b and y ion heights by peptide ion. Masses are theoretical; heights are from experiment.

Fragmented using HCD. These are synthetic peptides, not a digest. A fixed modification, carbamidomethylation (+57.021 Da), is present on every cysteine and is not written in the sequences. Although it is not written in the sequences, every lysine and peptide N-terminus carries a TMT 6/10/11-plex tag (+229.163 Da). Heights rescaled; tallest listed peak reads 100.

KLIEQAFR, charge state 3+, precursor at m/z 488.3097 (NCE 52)
MZ:175.119, abundance:100, id:y1
MZ:294.218, abundance:61, id:b1^2
MZ:322.187, abundance:12, id:y2
MZ:350.760, abundance:63, id:b2^2
MZ:393.224, abundance:8, id:y3
MZ:407.302, abundance:41, id:b3^2
MZ:471.823, abundance:30, id:b4^2
MZ:521.283, abundance:21, id:y4
MZ:535.852, abundance:4, id:b5^2
MZ:587.428, abundance:13, id:b1
MZ:650.326, abundance:8, id:y5
MZ:700.512, abundance:6, id:b2
MZ:763.410, abundance:4, id:y6
MZ:813.596, abundance:2, id:b3
MZ:876.494, abundance:5, id:y7
MZ:942.639, abundance:2, id:b4

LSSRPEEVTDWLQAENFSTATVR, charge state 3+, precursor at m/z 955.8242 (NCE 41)
MZ:175.119, abundance:26, id:y1
MZ:274.187, abundance:4, id:y2
MZ:337.213, abundance:4, id:b4^2
MZ:343.254, abundance:9, id:b1
MZ:375.235, abundance:3, id:y3
MZ:430.286, abundance:5, id:b2
MZ:446.272, abundance:6, id:y4
MZ:450.261, abundance:6, id:b6^2
MZ:514.782, abundance:9, id:b7^2
MZ:517.318, abundance:4, id:b3
MZ:547.320, abundance:5, id:y5
MZ:564.317, abundance:3, id:b8^2
MZ:614.840, abundance:5, id:b9^2
MZ:634.352, abundance:9, id:y6
MZ:672.354, abundance:100, id:b10^2
MZ:765.393, abundance:17, id:b11^2
MZ:781.420, abundance:7, id:y7
MZ:821.936, abundance:8, id:b12^2
MZ:885.965, abundance:7, id:b13^2
MZ:895.463, abundance:13, id:y8
MZ:899.515, abundance:3, id:b6
MZ:921.483, abundance:2, id:b14^2
MZ:986.005, abundance:2, id:b15^2
MZ:1024.506, abundance:9, id:y9
MZ:1028.557, abundance:3, id:b7
MZ:1043.026, abundance:1, id:b16^2
MZ:1095.543, abundance:13, id:y10
MZ:1127.626, abundance:1, id:b8
MZ:1223.601, abundance:9, id:y11
MZ:1336.686, abundance:3, id:y12
MZ:1343.700, abundance:17, id:b10
MZ:1522.765, abundance:4, id:y13
MZ:1529.780, abundance:1, id:b11

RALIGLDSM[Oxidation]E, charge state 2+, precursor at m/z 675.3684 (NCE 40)
MZ:148.060, abundance:9, id:y1
MZ:295.096, abundance:8, id:y2
MZ:370.753, abundance:13, id:b5^2
MZ:386.271, abundance:5, id:b1
MZ:427.295, abundance:7, id:b6^2
MZ:457.308, abundance:3, id:b2
MZ:484.808, abundance:100, id:b7^2
MZ:528.324, abundance:25, id:b8^2
MZ:570.393, abundance:4, id:b3
MZ:683.477, abundance:7, id:b4
MZ:740.498, abundance:10, id:b5
MZ:853.582, abundance:4, id:b6
MZ:968.609, abundance:23, id:b7
MZ:1055.641, abundance:4, id:b8

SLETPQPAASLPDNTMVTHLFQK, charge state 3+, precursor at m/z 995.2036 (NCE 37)
MZ:317.202, abundance:12, id:b1
MZ:376.276, abundance:36, id:y1
MZ:430.286, abundance:11, id:b2
MZ:451.276, abundance:7, id:y5^2
MZ:501.800, abundance:4, id:y6^2
MZ:504.334, abundance:23, id:y2
MZ:559.329, abundance:46, id:b3
MZ:616.855, abundance:1, id:y8^2
MZ:651.403, abundance:57, id:y3
MZ:660.377, abundance:91, id:b4
MZ:724.400, abundance:5, id:y10^2
MZ:757.429, abundance:3, id:b5
MZ:764.487, abundance:40, id:y4
MZ:781.914, abundance:1, id:y11^2
MZ:830.440, abundance:14, id:y12^2
MZ:885.488, abundance:100, id:b6
MZ:901.546, abundance:28, id:y5
MZ:1002.593, abundance:36, id:y6
MZ:1050.062, abundance:2, id:y17^2
MZ:1053.578, abundance:11, id:b8
MZ:1101.662, abundance:13, id:y7
MZ:1124.615, abundance:11, id:b9
MZ:1211.647, abundance:16, id:b10
MZ:1232.702, abundance:8, id:y8
MZ:1324.731, abundance:18, id:b11
MZ:1333.750, abundance:4, id:y9
MZ:1447.793, abundance:4, id:y10
MZ:1659.873, abundance:18, id:y12

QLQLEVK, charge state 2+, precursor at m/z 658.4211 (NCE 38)
MZ:358.229, abundance:100, id:b1
MZ:359.239, abundance:15, id:y4^2
MZ:376.276, abundance:59, id:y1
MZ:471.313, abundance:38, id:b2
MZ:475.344, abundance:40, id:y2
MZ:599.371, abundance:42, id:b3
MZ:604.387, abundance:23, id:y3
MZ:712.456, abundance:17, id:b4
MZ:717.471, abundance:20, id:y4
MZ:841.498, abundance:24, id:b5
MZ:845.529, abundance:11, id:y5
MZ:940.567, abundance:9, id:b6
MZ:958.613, abundance:16, id:y6

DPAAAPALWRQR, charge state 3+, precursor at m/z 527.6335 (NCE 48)
MZ:175.119, abundance:34, id:y1
MZ:303.178, abundance:13, id:y2
MZ:323.183, abundance:1, id:y4^2
MZ:345.197, abundance:100, id:b1
MZ:379.725, abundance:1, id:y5^2
MZ:415.243, abundance:1, id:y6^2
MZ:442.250, abundance:50, id:b2
MZ:459.279, abundance:2, id:y3
MZ:463.770, abundance:5, id:y7^2
MZ:513.287, abundance:77, id:b3
MZ:534.807, abundance:1, id:y9^2
MZ:584.324, abundance:53, id:b4
MZ:618.852, abundance:2, id:y11^2
MZ:645.358, abundance:2, id:y4
MZ:655.361, abundance:19, id:b5
MZ:752.414, abundance:3, id:b6
MZ:823.451, abundance:3, id:b7
MZ:829.479, abundance:1, id:y6
MZ:926.532, abundance:4, id:y7
MZ:1122.615, abundance:3, id:b9